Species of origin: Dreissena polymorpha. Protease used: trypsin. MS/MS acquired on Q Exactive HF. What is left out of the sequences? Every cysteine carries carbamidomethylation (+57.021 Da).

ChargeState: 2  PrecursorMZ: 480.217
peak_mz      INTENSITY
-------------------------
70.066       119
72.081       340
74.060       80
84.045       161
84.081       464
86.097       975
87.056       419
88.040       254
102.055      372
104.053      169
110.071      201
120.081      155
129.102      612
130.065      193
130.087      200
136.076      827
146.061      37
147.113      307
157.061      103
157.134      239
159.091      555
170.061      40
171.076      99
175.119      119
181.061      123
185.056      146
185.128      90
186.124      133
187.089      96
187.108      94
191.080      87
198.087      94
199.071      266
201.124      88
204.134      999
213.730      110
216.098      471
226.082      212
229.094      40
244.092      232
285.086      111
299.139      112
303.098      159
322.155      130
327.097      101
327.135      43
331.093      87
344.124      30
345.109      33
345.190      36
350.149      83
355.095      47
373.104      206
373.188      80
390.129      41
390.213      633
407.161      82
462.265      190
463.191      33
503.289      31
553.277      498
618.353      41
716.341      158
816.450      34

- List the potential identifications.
    NEYYWGK: 99%

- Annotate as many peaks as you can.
  147.11 = y1, 204.13 = y2, 390.21 = y3, 553.28 = y4, 716.34 = y5, 244.09 = b2, 407.16 = b3, 129.10 = y1-H2O, 130.09 = y1-NH3, 186.12 = y2-H2O, 187.11 = y2-NH3, 373.19 = y3-NH3, 226.08 = b2-H2O, 390.13 = b3-NH3, 87.06 = a1, 216.10 = a2, 299.14 = YY-CO internal, 322.16 = YW-CO internal, 327.14 = YY internal, 350.15 = YW internal, 84.05 = imm E-H2O, 84.08 = imm K-NH3, 102.06 = imm E, 136.08 = imm Y, 159.09 = imm W

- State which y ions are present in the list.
  y1, y2, y3, y4 and y5.

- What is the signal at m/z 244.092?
  The peak at m/z 244.092 belongs to b2, i.e. the first 2 residues (NE), charge 1+.

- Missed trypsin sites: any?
  No, none.

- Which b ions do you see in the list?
  b2 and b3.